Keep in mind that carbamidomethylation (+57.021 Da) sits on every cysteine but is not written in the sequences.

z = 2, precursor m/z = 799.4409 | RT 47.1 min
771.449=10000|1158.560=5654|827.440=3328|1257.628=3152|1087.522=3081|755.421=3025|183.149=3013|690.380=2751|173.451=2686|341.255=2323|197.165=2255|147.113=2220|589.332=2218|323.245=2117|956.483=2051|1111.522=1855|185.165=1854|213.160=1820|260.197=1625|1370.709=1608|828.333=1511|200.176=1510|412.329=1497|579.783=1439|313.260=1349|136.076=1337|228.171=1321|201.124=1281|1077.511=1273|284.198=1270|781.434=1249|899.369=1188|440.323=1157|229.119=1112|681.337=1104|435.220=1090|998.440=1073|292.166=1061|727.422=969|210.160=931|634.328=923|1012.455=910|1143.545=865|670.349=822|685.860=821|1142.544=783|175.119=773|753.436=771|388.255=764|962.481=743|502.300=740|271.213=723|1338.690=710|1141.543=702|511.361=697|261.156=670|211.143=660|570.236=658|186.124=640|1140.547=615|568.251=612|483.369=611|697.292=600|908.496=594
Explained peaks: b7+ (771.449), y11+ (1158.560), y8+ (827.440), y12+ (1257.628), y10+ (1087.522), y7+ (690.380), b3+ (341.255), y1+ (147.113), y6+ (589.332), b3-H2O+ (323.245), y9+ (956.483), VI-CO internal (185.165), VI internal (213.160), y2+ (260.197), y13+ (1370.709), a2+ (200.176), a4+ (412.329), y11++ (579.783), a3+ (313.260), b2+ (228.171), IVA internal (284.198), b4+ (440.323), b2-H2O+ (210.160), b12++ (634.328), y11-NH3+ iso2 (1143.545), y13++ (685.860), y11-NH3+ iso1 (1142.544), b7-H2O+ (753.436), y4+ (388.255), y5+ (502.300), b13+ (1338.690), y11-NH3+ (1141.543), b5+ (511.361), b2-NH3+ (211.143), y11-H2O+ (1140.547), a5+ (483.369), b8+ (908.496)
ID: KVIVAMEHTSNGAIK
Estimated confidence: near certain, 99%
Calculated monoisotopic mass: 1596.8658 Da
Precursor mass error: +0.9 ppm
Cleavages seen: 13 of 14
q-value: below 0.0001
Protein match: 3-oxoacid CoA-transferase, B subunit (dxnH2, D5RCS1)
Position in protein: 141-155
Observed mass: 1596.867 Da
Residues whose order the peaks leave open: K1-V2

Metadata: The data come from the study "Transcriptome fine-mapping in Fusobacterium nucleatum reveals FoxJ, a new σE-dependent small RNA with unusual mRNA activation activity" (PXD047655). The biological material was derived from Fusobacterium nucleatum subsp. nucleatum ATCC 23726. Recorded for this sample: strain: ATCC 23726; material: cells; genome: NZ_CP028109.1. Protein digestion was performed with trypsin. Acquired on Orbitrap Fusion with HCD.